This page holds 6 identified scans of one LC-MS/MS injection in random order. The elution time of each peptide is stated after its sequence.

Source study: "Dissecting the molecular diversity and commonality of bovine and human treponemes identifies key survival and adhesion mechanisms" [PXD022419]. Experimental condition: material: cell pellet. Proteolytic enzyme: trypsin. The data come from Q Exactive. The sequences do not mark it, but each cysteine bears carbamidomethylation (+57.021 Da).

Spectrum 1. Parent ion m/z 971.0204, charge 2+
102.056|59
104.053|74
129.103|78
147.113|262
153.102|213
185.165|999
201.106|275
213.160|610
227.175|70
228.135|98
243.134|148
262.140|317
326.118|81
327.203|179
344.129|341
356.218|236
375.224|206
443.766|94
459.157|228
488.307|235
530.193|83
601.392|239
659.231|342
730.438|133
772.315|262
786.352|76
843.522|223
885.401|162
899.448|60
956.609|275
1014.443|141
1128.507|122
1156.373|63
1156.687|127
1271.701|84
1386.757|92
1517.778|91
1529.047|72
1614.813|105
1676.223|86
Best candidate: VINPMDDAEIIELLIDK, 0.99
Explained peaks:
m/z 102.056: imm(E)
m/z 104.053: imm(M)
m/z 129.103: y1-H2O+
m/z 147.113: y1+
m/z 185.165: a2+
m/z 213.160: b2+
m/z 227.175: internal II
m/z 228.135: internal IN
m/z 243.134: internal EI
m/z 262.140: y2+
m/z 327.203: b3+
m/z 344.129: internal PMD
m/z 356.218: internal EII
m/z 375.224: y3+
m/z 459.157: internal PMDD
m/z 488.307: y4+
m/z 530.193: internal PMDDA
m/z 601.392: y5+
m/z 659.231: internal PMDDAE
m/z 730.438: y6+
m/z 843.522: y7+
m/z 956.609: y8+
m/z 1156.687: y10+
m/z 1271.701: y11+
m/z 1517.778: y13+
m/z 1614.813: y14+
Recorded at 86.9 min

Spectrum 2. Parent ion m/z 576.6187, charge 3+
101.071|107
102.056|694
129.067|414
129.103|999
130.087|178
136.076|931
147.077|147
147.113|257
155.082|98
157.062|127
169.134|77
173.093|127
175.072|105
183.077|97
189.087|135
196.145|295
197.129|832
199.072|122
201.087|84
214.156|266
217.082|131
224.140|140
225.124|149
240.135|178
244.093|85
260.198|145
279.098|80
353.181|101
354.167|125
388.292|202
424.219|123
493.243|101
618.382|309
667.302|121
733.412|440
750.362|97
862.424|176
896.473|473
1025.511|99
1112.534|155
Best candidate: QIEASSSEYDTEKLK, 0.99
Explained peaks:
m/z 101.071: a1+
m/z 102.056: imm(E)
m/z 129.103: y1-H2O+
m/z 130.087: y1-NH3+
m/z 136.076: imm(Y)
m/z 147.077: internal SS-CO
m/z 147.113: y1+
m/z 157.062: internal SS-H2O
m/z 173.093: internal EA-CO
m/z 175.072: internal SS
m/z 183.077: internal EA-H2O
m/z 189.087: internal SE-CO
m/z 199.072: internal SE-H2O
m/z 201.087: internal EA
m/z 214.156: a2+
m/z 217.082: internal SE
m/z 224.140: b2-H2O+
m/z 225.124: b2-NH3+
m/z 260.198: y2+
m/z 279.098: internal YD
m/z 353.181: b3-H2O+
m/z 354.167: b3-NH3+
m/z 388.292: y3+
m/z 424.219: b4-H2O+
m/z 618.382: y5+
m/z 733.412: y6+
m/z 896.473: y7+
m/z 1025.511: y8+
m/z 1112.534: y9+
Recorded at 30.1 min

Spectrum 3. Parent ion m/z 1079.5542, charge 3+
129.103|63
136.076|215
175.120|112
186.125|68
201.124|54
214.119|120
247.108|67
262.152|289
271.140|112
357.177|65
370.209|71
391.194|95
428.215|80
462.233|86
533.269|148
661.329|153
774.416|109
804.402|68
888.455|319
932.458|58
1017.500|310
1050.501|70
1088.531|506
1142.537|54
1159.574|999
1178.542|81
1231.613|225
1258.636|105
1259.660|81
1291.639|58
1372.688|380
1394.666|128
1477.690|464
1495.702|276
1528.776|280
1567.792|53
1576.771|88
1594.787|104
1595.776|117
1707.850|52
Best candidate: ADLGAYQNRLEYTVIGVNVAAENLQAAESR at M+1, 0.90
Explained peaks:
m/z 136.076: imm(Y)
m/z 175.120: y1+
m/z 186.125: internal VN-CO
m/z 201.124: internal TV
m/z 214.119: internal VN
m/z 262.152: y2+
m/z 271.140: internal GVN
m/z 357.177: b4+
m/z 370.209: internal GVNV
m/z 391.194: y3+
m/z 428.215: b5+
m/z 462.233: y4+
m/z 533.269: y5+
m/z 661.329: y6+
m/z 774.416: y7+
m/z 888.455: y8+
m/z 1017.500: y9+
m/z 1088.531: y10+
m/z 1142.537: y11-NH3+
m/z 1159.574: y11+
m/z 1231.613: b11+
m/z 1258.636: y12+
m/z 1372.688: y13+
m/z 1394.666: b12+
m/z 1528.776: y15+
m/z 1576.771: b14-H2O+
m/z 1594.787: b14+
Recorded at 70.8 min

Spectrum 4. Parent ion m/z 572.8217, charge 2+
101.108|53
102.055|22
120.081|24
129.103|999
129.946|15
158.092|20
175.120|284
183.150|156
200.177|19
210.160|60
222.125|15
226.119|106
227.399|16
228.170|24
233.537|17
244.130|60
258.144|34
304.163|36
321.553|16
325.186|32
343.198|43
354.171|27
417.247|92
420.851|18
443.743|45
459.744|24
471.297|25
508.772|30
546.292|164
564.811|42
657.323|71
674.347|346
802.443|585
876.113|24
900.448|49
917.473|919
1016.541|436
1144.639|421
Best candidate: KVDKQEIER, 0.99
Explained peaks:
m/z 101.108: a1+
m/z 102.055: imm(E)
m/z 158.092: y1-NH3+
m/z 175.120: y1+
m/z 200.177: a2+
m/z 210.160: b2-H2O+
m/z 228.170: b2+
m/z 244.130: internal DK
m/z 304.163: y2+
m/z 325.186: b3-H2O+
m/z 343.198: b3+
m/z 417.247: y3+
m/z 471.297: b4+
m/z 508.772: y8++
m/z 546.292: y4+
m/z 657.323: y5-NH3+
m/z 674.347: y5+
m/z 802.443: y6+
m/z 900.448: y7-NH3+
m/z 917.473: y7+
m/z 1016.541: y8+
m/z 1144.639: precursor+
Recorded at 14.7 min

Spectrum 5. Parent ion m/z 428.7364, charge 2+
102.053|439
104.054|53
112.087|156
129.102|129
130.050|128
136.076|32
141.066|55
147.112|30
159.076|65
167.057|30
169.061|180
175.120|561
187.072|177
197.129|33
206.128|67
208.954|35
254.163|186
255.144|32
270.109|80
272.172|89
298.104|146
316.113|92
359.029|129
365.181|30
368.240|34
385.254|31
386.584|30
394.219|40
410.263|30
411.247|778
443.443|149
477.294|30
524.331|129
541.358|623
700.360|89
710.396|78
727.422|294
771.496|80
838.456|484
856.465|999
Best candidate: EGELPRR, 0.95
Explained peaks:
m/z 102.053: a1+
m/z 112.087: imm(R-NH3)
m/z 159.076: a2+
m/z 169.061: b2-H2O+
m/z 175.120: y1+
m/z 187.072: b2+
m/z 254.163: internal PR
m/z 298.104: b3-H2O+
m/z 316.113: b3+
m/z 410.263: y3-H2O+
m/z 411.247: y3-NH3+
m/z 524.331: y4-NH3+
m/z 541.358: y4+
m/z 710.396: y6-NH3+
m/z 727.422: y6+
m/z 856.465: precursor+
Recorded at 16.5 min

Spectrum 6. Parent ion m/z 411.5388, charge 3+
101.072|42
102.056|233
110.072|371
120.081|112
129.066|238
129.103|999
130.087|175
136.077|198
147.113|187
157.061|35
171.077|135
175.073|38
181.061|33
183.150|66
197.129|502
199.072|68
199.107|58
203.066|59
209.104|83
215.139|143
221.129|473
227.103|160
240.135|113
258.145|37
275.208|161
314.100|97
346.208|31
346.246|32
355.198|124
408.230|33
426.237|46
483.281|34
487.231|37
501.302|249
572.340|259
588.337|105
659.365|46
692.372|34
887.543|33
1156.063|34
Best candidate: EIESDASPEKK, 0.99
Explained peaks:
m/z 102.056: a1+
m/z 129.103: y1-H2O+
m/z 130.087: y1-NH3+
m/z 147.113: y1+
m/z 215.139: a2+
m/z 275.208: y2+
m/z 355.198: internal PEK
m/z 487.231: y9-NH3++
m/z 501.302: y4+
m/z 588.337: y5+
m/z 659.365: y6+
Recorded at 15.7 min